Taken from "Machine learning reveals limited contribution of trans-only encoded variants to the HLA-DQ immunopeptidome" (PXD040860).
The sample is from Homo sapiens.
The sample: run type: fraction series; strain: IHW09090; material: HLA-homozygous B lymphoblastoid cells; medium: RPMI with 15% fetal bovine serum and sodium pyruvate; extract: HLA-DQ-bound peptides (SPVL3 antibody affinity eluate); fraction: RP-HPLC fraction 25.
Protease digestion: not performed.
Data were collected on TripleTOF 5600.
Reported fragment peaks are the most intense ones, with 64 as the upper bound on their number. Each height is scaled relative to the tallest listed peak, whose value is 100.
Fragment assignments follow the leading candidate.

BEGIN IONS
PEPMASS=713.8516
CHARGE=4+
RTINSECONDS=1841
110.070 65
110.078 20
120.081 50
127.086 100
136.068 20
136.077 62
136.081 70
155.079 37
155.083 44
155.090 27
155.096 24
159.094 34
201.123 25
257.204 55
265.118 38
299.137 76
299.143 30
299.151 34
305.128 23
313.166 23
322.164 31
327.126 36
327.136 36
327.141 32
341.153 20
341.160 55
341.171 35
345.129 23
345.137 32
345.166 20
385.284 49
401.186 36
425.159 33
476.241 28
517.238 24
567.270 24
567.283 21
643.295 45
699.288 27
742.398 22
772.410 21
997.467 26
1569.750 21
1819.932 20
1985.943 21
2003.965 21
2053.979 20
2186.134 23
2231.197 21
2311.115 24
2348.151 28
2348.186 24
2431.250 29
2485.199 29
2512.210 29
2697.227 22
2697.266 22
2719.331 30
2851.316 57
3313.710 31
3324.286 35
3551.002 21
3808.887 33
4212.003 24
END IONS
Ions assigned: 110.07 -> imm(H), 127.09 -> a2, 136.08 -> imm(Y), 155.08 -> b2, 159.09 -> imm(W), 313.17 -> a3, 327.13 -> y3-H2O, 341.16 -> b3, 345.14 -> y3, 517.24 -> y5, 742.40 -> y7, 2186.13 -> y19, 2512.21 -> y21
Best candidate: GPWYYYETIDKELIDHSPKATPDN
Posterior probability: 90%
Molecular formula: C131H186N30O42
Matched intensity: 26%
Backbone bonds with an ion: 6 of 23
Precursor neutral mass: 2851.377 Da